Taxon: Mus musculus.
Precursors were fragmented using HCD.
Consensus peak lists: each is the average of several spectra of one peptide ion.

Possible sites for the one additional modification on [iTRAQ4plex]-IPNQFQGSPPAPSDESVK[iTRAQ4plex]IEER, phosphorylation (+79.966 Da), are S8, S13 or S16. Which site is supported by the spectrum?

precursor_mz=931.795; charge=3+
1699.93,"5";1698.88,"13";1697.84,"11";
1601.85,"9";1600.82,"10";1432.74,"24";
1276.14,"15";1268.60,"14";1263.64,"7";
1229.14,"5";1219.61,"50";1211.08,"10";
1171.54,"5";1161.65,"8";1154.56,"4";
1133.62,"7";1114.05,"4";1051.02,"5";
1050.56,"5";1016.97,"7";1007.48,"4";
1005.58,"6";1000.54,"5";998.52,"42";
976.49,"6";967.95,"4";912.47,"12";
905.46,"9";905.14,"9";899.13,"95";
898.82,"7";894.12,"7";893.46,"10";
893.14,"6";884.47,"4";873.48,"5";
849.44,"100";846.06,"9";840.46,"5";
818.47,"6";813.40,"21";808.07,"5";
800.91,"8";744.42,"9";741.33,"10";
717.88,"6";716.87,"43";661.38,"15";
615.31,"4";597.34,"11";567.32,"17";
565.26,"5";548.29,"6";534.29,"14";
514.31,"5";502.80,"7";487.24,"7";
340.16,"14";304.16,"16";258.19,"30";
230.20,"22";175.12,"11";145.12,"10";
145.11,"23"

Localization to S8 is in line with y11++ at 716.87, y14++ at 849.44 and y11 at 1432.74; localization to S13 is not. Take y11++ at 716.87, y14++ at 849.44 and y11 at 1432.74: this evidence fits S8 and not S16. The site is S8: [iTRAQ4plex]-IPNQFQGS[Phospho]PPAPSDESVK[iTRAQ4plex]IEER.

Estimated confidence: 99%
Interpreted peaks: y1 at 175.12; y2 at 304.16; y5 at 818.47; y7++ at 502.80; y8 at 1133.62; y8++ at 567.32; y11 at 1432.74; y11++ at 716.87; y13 at 1600.82; y13++ at 800.91; y14 at 1697.84; y14++ at 849.44; y21++ at 1268.60; y21+++ at 846.06; b1 at 258.19; b4 at 597.34; b5 at 744.42; y14-H2O++ at 840.46; y17-H3PO4++ at 976.49; y17-NH3++ at 1016.97; y19-H3PO4++ at 1114.05; y19-NH3++ at 1154.56; y20-H2O++ at 1211.08; y21-H3PO4++ at 1219.61; b7-NH3 at 912.47; b8-H3PO4 at 998.52; b11-H3PO4 at 1263.64; a1 at 230.20; precursor-H3PO4+++ at 899.13; internal-PNQ at 340.16; internal-PPAPSD at 565.26; intact tag at 145.11; y13 isotope at 1601.85